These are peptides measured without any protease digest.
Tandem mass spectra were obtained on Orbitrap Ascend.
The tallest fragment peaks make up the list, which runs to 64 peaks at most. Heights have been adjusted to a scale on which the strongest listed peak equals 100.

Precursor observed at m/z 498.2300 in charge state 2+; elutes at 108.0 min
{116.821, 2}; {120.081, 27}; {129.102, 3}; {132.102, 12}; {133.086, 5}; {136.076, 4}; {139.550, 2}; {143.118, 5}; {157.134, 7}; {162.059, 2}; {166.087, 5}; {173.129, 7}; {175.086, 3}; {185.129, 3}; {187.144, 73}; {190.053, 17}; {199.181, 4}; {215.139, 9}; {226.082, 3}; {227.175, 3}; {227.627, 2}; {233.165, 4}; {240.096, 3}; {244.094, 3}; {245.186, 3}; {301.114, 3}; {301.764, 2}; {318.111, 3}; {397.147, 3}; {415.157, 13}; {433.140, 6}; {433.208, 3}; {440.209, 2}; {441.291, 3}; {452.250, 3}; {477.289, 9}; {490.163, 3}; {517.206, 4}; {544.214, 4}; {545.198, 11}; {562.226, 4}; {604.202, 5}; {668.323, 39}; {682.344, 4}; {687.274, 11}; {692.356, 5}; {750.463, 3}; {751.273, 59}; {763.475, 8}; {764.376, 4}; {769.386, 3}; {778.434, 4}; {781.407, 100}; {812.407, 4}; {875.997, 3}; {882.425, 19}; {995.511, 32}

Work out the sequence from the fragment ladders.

The precursor ion (m/z 498.2300, charge 2+) has a neutral mass of 994.445 Da.

b series, N-terminal residue first, counted from a proton (1.007):
b1 190.053: +189.046 = M(+15.99) with the terminal +42.01
b2 318.111: +128.058 = Q
b3 433.140: +115.029 = D
b4 490.163: +57.023 = G
b5 604.202: +114.039 = N
b6 751.273: +147.071 = F
Gap from the last b ion to MH+ - H2O: 226.17 = maybe L/I + L/I

Partial sequence: (ac)-M(ox)QDGNF[226.17].

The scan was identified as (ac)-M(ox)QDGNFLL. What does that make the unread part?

- LL: calculated 226.168, observed 226.17
Its calculated mass is 994.443 Da, and the precursor gives 994.445.

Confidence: high
Peak identities:
  132.102 y1
  245.186 y2
  190.053 b1
  318.111 b2
  433.140 b3
  490.163 b4
  604.202 b5
  751.273 b6
  227.175 y2-H2O
  687.274 b6-CH4SO
  162.059 a1
  301.114 int QDG
  415.157 int QDGN
  120.081 immonium F